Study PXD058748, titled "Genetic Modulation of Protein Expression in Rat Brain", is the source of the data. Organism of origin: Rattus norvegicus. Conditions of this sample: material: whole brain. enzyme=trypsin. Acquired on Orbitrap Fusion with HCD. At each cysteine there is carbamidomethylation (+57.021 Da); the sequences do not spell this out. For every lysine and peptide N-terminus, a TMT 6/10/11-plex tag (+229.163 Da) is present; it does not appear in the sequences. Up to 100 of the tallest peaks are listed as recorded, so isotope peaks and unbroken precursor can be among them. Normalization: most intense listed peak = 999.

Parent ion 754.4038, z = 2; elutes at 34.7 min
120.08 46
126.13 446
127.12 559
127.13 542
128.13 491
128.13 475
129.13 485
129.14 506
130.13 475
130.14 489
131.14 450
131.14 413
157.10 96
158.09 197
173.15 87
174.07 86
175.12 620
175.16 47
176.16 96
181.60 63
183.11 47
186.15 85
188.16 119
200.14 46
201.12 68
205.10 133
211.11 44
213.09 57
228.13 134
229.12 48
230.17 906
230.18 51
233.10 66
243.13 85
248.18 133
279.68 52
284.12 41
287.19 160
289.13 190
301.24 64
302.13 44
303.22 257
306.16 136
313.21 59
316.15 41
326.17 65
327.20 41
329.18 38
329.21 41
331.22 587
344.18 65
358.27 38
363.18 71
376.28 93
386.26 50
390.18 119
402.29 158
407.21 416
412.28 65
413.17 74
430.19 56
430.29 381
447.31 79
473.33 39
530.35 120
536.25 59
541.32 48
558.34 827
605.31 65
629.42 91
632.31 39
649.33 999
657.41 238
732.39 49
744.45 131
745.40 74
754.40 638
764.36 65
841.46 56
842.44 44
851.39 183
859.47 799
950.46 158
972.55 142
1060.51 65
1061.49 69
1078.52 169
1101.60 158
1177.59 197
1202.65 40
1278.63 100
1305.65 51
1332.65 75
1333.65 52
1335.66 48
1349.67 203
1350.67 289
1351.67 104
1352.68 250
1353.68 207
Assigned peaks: y(1) +R at 175.12, y(2) +M at 306.16, y(3) +T at 407.21, y(4) +E at 536.25, y(5) +L at 649.33, y(6) +D at 764.36, y(7) +S at 851.39, y(8) +V at 950.46, y(9) +Q at 1078.52, y(10) +V at 1177.59, b(1) +T at 331.22, b(2) +V at 430.29, b(3) +Q at 558.34, b(4) +V at 657.41, b(5) +S at 744.45, b(6) +D at 859.47, b(7) +L at 972.55, b(8) +E at 1101.60, b(9) +T at 1202.65, y(1)-NH3 at 158.09, y(2)-NH3 at 289.13, y(3)-NH3 at 390.18, y(5)-NH3 at 632.31, y(9)-H2O at 1060.51, y(9)-NH3 at 1061.49, b(2)-H2O at 412.28, b(3)-NH3 at 541.32, b(6)-H2O at 841.46, b(6)-NH3 at 842.44, a(1) at 303.22, a(2) at 402.29, a(3) at 530.35, a(4) at 629.42, precursor-H2O++ at 745.40, precursor++ at 754.40, int VQ-CO at 200.14, int DL-CO at 201.12, int TM-CO at 205.10, int VQ at 228.13, int DL at 229.12, int TM at 233.10, int LE at 243.13, int VSD-H2O at 284.12, int VSD at 302.13, int SDL at 316.15, int LET-H2O at 326.17, int VQV at 327.20, int LET at 344.18, int QVSD at 430.19, cleaved tag at 230.17, tag reporter at 126.13, tag reporter at 127.12, tag reporter at 127.13, tag reporter at 128.13, tag reporter at 128.13, tag reporter at 129.13, tag reporter at 129.14, tag reporter at 130.13, tag reporter at 130.14, tag reporter at 131.14, tag reporter at 131.14
Putative peptide: TVQVSDLETMR
P(correct): 0.99
Modifications: only the fixed ones; Mass error: +1.0 ppm; Bonds covered: 10 of 10; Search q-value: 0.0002; From protein: Protein arginine methyltransferase 2 (Prmt2, Q6AYB9); Stretches of unproven order: none